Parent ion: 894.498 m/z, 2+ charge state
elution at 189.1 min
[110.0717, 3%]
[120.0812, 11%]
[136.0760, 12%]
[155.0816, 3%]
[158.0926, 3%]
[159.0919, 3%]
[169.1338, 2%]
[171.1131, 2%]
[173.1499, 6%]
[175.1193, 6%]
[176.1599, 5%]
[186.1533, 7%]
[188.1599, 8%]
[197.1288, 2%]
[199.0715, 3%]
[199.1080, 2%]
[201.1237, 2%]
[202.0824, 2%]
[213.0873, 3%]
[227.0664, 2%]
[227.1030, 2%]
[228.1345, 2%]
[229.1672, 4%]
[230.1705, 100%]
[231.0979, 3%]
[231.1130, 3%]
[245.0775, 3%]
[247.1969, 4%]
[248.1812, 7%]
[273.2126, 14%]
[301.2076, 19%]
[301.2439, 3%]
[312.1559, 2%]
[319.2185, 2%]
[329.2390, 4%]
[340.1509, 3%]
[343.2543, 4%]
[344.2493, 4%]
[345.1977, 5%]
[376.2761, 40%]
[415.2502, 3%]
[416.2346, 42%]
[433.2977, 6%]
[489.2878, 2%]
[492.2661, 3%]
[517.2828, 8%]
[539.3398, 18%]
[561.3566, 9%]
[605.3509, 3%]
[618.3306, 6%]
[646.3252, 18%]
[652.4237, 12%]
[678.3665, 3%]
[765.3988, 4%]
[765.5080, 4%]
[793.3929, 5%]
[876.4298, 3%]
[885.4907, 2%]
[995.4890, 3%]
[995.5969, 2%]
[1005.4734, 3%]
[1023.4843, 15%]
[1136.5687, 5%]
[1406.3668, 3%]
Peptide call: [+229.1629]-ADTEFTEILYK[+229.1629] (prob. 0.99)
Modified residues: a TMT 6/10/11-plex tag on the N-terminus and a TMT 6/10/11-plex tag on K11 | Elemental formula: C77[13C]8H132N14[15N]2O25 | Intensity explained: 72% | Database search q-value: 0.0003 | Neutral mass: 1786.981 Da | Residues whose order the peaks leave open: T6-E7
Fragment ions:
- imm(F), 120.0812
- imm(Y), 136.0760
- int(TE-H2O), 213.0873
- whole tag, 230.1705
- int(TE), 231.0979
- a1, 273.2126
- b1, 301.2076
- y1, 376.2761
- b2, 416.2346
- a3, 489.2878
- b3, 517.2828
- y2, 539.3398
- a4, 618.3306
- b4, 646.3252
- y3, 652.4237
- y9-NH3^2, 678.3665
- a5, 765.3988
- y4, 765.5080
- b5, 793.3929
- b6-H2O, 876.4298
- p-H2O^2, 885.4907
- a7, 995.4890
- y6, 995.5969
- b7-H2O, 1005.4734
- b7, 1023.4843
- b8, 1136.5687

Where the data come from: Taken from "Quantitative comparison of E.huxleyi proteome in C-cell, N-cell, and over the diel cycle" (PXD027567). The sample analysed here came from Emiliania huxleyi. Digestion enzyme: trypsin. Peptides were fragmented with HCD and the spectra were recorded on Q Exactive HF.